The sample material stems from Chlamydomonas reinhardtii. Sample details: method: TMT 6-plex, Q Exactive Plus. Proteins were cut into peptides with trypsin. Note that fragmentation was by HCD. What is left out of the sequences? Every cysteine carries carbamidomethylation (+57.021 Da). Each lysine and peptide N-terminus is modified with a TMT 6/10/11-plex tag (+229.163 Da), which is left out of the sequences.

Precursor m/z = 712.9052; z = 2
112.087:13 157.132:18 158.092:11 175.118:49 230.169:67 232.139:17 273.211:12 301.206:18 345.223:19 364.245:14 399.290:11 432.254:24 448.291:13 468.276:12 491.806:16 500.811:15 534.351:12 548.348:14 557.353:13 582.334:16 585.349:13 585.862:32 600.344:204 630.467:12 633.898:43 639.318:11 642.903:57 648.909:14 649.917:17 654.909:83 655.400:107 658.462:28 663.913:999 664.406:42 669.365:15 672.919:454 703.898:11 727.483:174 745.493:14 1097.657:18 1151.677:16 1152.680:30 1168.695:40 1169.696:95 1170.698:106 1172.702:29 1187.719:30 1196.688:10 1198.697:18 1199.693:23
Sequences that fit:
1) AKS[Phospho]PASLGR (0.99)
PTMs: phosphorylation on S3 | Calculated monoisotopic mass: 1423.7954 Da | Matched intensity: 55% | Backbone bonds with an ion: 7 of 8 | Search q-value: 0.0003 | Organism: Chlamydomonas reinhardtii | Precursor neutral mass: 1423.796 Da
Fragment matches: y_1 = 175.118 | y_2 = 232.139 | y_3 = 345.223 | y_4 = 432.254 | y_6 = 600.344 | b_1 = 301.206 | b_2 = 658.462 | y_1-NH3 = 158.092 | y_6-H2O = 582.334 | y_7-H3PO4 = 669.365 | b_3-H3PO4 = 727.483 | b_5-H3PO4(2+) = 448.291 | b_6-H3PO4(2+) = 491.806 | b_7-H3PO4(2+) = 548.348 | a_1 = 273.211 | a_2 = 630.467 | parent-H3PO4(2+) = 663.913 | parent-H2O(2+) = 703.898 | immonium R-NH3 = 112.087 | cleaved tag = 230.169